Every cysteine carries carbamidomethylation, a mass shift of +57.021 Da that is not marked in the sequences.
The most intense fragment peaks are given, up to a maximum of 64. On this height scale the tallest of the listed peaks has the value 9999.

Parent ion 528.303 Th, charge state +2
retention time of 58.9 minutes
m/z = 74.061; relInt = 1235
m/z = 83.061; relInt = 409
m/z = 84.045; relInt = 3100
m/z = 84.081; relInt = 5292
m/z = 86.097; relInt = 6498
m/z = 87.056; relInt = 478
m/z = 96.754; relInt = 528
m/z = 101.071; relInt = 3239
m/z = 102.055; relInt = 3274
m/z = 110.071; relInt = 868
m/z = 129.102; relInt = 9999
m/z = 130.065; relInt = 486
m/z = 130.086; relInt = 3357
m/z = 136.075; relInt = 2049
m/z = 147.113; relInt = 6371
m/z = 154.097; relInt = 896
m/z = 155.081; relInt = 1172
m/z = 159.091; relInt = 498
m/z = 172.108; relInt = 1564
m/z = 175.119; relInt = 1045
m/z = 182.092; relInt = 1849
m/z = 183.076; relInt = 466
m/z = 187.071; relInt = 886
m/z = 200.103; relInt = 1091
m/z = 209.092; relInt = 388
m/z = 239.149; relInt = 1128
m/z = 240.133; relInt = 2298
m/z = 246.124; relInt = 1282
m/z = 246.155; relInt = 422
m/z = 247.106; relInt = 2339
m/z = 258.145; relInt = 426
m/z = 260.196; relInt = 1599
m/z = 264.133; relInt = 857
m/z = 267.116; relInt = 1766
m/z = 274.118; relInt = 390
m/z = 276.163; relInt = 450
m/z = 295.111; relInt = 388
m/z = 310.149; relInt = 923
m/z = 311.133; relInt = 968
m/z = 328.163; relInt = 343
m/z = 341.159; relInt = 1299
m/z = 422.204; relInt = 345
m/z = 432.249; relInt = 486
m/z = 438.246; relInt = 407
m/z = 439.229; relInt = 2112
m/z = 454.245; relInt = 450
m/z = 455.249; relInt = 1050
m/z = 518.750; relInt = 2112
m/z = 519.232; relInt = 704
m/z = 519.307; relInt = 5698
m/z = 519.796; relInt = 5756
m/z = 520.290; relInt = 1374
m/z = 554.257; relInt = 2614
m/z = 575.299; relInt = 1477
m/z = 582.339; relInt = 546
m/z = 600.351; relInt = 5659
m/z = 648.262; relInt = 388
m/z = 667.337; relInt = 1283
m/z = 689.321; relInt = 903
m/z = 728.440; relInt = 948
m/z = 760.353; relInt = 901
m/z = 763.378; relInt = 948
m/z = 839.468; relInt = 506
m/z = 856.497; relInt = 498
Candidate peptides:
1. QAQKPGWLK, probability 98%
Modified residues: none | Chemical formula: C49H78N14O12 | Intensity explained: 60% | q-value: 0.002 | Protein: CS domain-containing protein (TRIADDRAFT_63793, B3RT98) | Measured neutral mass: 1054.591 Da
Identified fragments:
84.045,immonium Q-NH3
84.081,immonium K-NH3
86.097,immonium L/I
101.071,a1
129.102,y1-H2O
130.086,y1-NH3
147.113,y1
155.081,int(PG)
159.091,immonium W
172.108,a2
182.092,b2-H2O
183.076,b2-NH3
200.103,b2
260.196,y2
310.149,b3-H2O
311.133,b3-NH3
328.163,b3
341.159,int(PGW)
438.246,b4-H2O
439.229,b4-NH3
454.245,int(PGWL)
455.249,b8²⁺
519.796,precursor-NH3²⁺
600.351,y5
728.440,y6
839.468,y7-NH3
856.497,y7

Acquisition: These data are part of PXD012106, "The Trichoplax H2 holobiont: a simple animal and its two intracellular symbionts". The sample is from Trichoplax sp. H2. Conditions of this sample: material: whole animals. Protease for the digest: trypsin. Spectra were acquired by HCD fragmentation; the instrument was Q Exactive.